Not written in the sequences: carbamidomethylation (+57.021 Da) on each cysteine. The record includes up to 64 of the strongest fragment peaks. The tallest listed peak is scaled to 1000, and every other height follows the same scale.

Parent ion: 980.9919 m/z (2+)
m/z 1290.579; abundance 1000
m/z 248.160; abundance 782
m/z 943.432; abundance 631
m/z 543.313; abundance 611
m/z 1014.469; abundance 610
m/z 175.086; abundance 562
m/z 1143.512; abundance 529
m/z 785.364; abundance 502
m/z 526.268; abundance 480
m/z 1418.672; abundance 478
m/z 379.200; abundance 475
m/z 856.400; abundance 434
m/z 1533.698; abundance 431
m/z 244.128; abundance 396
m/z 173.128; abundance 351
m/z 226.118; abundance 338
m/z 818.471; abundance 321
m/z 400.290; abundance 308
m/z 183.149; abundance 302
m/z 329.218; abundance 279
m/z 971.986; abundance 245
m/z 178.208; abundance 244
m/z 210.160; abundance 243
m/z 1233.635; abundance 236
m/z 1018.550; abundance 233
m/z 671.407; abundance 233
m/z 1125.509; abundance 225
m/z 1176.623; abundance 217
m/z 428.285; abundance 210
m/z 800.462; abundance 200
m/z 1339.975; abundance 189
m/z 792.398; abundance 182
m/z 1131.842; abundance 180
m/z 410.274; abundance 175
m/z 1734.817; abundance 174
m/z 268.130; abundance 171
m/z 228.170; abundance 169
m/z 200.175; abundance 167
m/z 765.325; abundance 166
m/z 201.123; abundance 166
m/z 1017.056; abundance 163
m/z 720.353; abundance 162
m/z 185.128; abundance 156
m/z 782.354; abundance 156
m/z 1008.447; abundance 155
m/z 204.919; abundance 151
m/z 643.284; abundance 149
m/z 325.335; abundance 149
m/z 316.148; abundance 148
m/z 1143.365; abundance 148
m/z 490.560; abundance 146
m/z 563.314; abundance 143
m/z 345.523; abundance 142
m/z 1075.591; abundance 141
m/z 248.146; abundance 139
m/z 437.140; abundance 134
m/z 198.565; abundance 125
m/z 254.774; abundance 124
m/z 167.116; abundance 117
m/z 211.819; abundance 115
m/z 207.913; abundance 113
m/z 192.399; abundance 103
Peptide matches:
- KVTVDKFEASAGW(ox)FMTK	50%
- KVTVDKFEASAGWFM(ox)TK	45%
Source protein: Porin (Fjoh_1779, A5FJ03); Protein positions: 420-436; Species: Flavobacterium johnsoniae
Explained peaks (top candidate): y2 (248.160) | y3 (379.200) | y4 (526.268) | y6 (785.364) | y7 (856.400) | y8 (943.432) | y9 (1014.469) | y10 (1143.512) | y11 (1290.579) | y12 (1418.672) | y13 (1533.698) | b2 (228.170) | b3 (329.218) | b4 (428.285) | b5 (543.313) | b6 (671.407) | b7 (818.471) | b9 (1018.550) | b11 (1176.623) | b12 (1233.635) | y10-18 (1125.509) | b2-18 (210.160) | b4-18 (410.274) | b7-18 (800.462) | a2 (200.175) | a4 (400.290) | prec-18(2+) (971.986) | internal VT-28 (173.128) | internal VT (201.123) | internal DK (244.128) | internal TVD (316.148)

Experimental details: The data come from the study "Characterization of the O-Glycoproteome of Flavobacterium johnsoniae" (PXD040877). The sample was prepared from Flavobacterium johnsoniae UW101. Recorded for this sample: strain: UW101; extract: SDS-PAGE gel bands, trypsin digest. Cleavage enzyme: trypsin. Spectra were acquired on Orbitrap Fusion Lumos.